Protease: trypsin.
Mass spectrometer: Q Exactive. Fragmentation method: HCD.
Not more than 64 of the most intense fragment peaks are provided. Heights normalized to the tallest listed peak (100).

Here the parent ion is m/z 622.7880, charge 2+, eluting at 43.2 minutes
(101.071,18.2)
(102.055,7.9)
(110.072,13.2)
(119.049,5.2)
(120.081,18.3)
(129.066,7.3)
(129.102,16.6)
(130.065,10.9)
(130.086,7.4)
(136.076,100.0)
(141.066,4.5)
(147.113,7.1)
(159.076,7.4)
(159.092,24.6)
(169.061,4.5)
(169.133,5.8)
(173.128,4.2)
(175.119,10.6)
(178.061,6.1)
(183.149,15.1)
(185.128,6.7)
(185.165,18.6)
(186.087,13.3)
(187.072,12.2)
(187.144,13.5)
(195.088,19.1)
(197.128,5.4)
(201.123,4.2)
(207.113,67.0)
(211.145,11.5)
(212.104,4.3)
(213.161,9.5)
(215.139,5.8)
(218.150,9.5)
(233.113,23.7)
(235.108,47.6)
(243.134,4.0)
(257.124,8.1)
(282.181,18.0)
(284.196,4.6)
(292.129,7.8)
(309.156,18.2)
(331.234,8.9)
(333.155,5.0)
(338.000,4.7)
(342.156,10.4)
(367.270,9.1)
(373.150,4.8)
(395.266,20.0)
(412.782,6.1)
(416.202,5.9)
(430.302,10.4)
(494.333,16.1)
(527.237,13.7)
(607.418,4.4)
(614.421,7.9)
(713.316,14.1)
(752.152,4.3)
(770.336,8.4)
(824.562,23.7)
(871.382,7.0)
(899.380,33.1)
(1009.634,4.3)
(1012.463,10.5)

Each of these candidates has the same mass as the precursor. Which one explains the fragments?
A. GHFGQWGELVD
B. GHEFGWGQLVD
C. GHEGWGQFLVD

Which one? A, GHFGQWGELVD.

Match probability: 0.99
Peak labels: 899.380 b8 | 159.092 imm W | 233.113 y2 | 195.088 b2 | 120.081 imm F | 101.071 imm Q | 713.316 b6 | 527.237 b5 | 110.072 imm H | 1012.463 b9 | 342.156 b3 | 770.336 b7 | 102.055 imm E | 871.382 a8 | 333.155 int. FGQ | 373.150 int. WGE